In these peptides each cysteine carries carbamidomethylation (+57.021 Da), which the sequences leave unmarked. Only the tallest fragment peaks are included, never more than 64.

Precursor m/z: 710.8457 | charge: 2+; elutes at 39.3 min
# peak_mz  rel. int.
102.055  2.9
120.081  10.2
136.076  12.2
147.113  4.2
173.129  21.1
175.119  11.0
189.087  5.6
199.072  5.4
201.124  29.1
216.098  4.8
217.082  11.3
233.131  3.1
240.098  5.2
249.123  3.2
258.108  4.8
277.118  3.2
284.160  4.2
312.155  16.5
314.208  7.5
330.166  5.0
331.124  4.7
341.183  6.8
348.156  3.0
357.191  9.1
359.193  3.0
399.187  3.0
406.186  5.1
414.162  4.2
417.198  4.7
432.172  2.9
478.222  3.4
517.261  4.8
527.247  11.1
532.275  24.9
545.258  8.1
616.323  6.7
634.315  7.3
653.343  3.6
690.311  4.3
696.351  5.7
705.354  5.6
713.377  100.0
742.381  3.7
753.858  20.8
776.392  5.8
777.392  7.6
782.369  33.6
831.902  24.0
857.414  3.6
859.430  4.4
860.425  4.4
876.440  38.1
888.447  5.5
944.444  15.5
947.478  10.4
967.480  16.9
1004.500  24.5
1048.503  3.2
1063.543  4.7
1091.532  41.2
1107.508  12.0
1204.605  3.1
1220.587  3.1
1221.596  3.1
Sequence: DTISGAYPPIACR
Match probability: 99%
Error: -3.4 ppm; Explained intensity: 59%; Bonds covered: 9 of 12; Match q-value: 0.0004; Neutral mass: 1419.677 Da; Stretches of unproven order: D1-T2, P9-I10, A11-C12
Labelled peaks:
| m/z | ion |
|---|---|
| 713.377 | y6 |
| 1091.532 | y10 |
| 876.440 | y7 |
| 201.124 | internal IS |
| 1004.500 | y9 |
| 173.129 | internal IS-CO |
| 312.155 | b3-H2O |
| 136.076 | Imm-Y |
| 217.082 | b2 |
| 527.247 | b6-H2O |
| 175.119 | y1 |
| 947.478 | y8 |
| 357.191 | y6^2+ |
| 545.258 | b6 |
| 616.323 | y5 |
| 696.351 | y6-NH3 |
| 189.087 | a2 |
| 199.072 | b2-H2O |
| 406.186 | y3 |
| 330.166 | b3 |
| 216.098 | internal SGA |
| 517.261 | a6 |
| 417.198 | b4 |
| 690.311 | b7-H2O |
| 1204.605 | y11 |
| 359.193 | internal TISG |
| 399.187 | b4-H2O |

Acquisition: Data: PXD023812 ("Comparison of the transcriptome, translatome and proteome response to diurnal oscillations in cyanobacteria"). The biological material was derived from Synechocystis sp. PCC 6803 substr. GT-I. The sample: strain: PCC 6803 substrain GT-I; material: cells; medium: BG-11; setting: turbidostat photobioreactor, artificial day-night light regime, 7% CO2. Digestion protease: trypsin. For these measurements the instrument was Q Exactive HF and fragmentation was done by HCD.